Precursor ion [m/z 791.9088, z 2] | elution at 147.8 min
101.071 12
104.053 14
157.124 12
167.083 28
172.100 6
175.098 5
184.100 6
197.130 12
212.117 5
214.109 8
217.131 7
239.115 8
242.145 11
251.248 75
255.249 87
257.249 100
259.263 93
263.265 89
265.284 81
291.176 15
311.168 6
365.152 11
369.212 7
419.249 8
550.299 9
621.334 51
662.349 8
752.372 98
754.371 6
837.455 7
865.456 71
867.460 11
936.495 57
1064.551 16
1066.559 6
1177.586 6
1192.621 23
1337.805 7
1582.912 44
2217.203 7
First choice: [TMTpro]-NMAMLAQQMQL, 0.99
Elemental formula: C60[13C]7H116N16[15N]2O19S3
Calculated mass: 1581.8002 Da
Precursor error: +1.8 ppm
Explained intensity: 31%
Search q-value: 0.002
Specificity: one end was not made by the enzyme
Order not shown by the fragments: N1-M2, M9-L11
Assigned peaks: imm(Q) 101.071, imm(M) 104.053, b2 550.299, b3 621.334, b4 752.372, b5 865.456, b6 936.495, b7 1064.551, b8 1192.621

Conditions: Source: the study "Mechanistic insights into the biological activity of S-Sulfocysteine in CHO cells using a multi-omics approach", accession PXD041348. The specimen is from Cricetulus griseus. Sample details: run type: fraction series; strain: CHO-K1 GS; material: cells; extract: tryptic peptides, high pH reversed-phase fraction; fraction: fraction 4. Protein cleavage by trypsin. Instrument of acquisition: timsTOF Pro.